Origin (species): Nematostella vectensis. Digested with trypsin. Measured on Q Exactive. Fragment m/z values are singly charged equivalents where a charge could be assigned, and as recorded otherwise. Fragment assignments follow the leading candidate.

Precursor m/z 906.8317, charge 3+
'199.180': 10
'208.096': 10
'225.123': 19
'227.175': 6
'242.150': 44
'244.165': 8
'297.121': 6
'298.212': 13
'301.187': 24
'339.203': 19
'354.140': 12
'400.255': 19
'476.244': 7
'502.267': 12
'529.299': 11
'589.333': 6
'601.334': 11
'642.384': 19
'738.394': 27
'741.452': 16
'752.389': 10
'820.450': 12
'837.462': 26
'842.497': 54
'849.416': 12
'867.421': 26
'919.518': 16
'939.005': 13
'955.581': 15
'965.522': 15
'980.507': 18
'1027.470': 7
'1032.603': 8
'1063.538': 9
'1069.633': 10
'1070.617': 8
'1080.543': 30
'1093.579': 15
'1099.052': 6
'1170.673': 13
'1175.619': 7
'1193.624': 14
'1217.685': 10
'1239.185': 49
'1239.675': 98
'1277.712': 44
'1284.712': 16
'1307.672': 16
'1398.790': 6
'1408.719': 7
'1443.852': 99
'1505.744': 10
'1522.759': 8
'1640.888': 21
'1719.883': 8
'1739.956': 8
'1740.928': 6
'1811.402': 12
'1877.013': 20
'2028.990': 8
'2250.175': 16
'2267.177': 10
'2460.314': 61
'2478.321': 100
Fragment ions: 225.12 (b2-NH3), 242.15 (b2), 244.17 (y2), 301.19 (y3), 339.20 (b3), 400.26 (y4), 502.27 (internal-PLQY), 529.30 (y5), 601.33 (internal-PLQYV), 642.38 (y6), 738.39 (internal-PLQYVH), 741.45 (y7), 842.50 (y8), 939.01 (b16++), 955.58 (y9), 980.51 (b17-H2O++), 1069.63 (y10), 1170.67 (y11), 1239.19 (y22++), 1284.71 (y12), 1640.89 (y15), 1739.96 (y16), 1877.01 (b16), 2250.18 (y20-NH3), 2267.18 (y20), 2460.31 (y22-NH3)
Rank 1: IQPLQYVHVQDLNTNITVLEVGPK (98%)
Formula: C123H200N32O37
Precursor mass error: -0.7 ppm
Intensity explained: 43%
Protein: Major vault protein (NEMVEDRAFT_v1g238247, A7RH80)
Precursor neutral mass: 2717.473 Da